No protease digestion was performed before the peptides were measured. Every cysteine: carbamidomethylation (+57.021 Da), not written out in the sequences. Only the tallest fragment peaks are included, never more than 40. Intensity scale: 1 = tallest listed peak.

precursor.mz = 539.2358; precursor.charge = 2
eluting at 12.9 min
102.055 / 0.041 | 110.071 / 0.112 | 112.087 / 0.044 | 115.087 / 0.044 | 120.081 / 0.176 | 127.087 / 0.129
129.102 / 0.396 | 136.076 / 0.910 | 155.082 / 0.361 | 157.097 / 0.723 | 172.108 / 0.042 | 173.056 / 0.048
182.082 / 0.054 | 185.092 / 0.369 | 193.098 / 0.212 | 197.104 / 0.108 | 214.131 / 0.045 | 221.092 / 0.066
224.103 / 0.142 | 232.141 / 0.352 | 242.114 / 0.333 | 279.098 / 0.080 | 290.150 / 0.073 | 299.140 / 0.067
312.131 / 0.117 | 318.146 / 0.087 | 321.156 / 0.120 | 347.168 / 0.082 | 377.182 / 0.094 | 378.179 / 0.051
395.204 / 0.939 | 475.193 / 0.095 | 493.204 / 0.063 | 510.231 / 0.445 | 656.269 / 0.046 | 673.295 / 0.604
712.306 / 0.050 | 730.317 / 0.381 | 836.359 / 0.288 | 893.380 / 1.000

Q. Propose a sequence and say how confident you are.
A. SPGYYDGRY (high, 99%)

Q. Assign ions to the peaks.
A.
y7 893.380
y3 395.204
imm. Y 136.076
a2 157.097
y5 673.295
y4 510.231
b2 185.092
int(PG) 155.082
b3 242.114
y6 836.359
int(GY-28) 193.098
b3-18 224.103
int(PG-28) 127.087
y2-17 321.156
int(PGY) 318.146
int(YD) 279.098
int(GY) 221.092
y4-17 493.204
y1 182.082
y3-17 378.179
int(DG) 173.056
y5-17 656.269
int(GR) 214.131
imm. R-17 112.087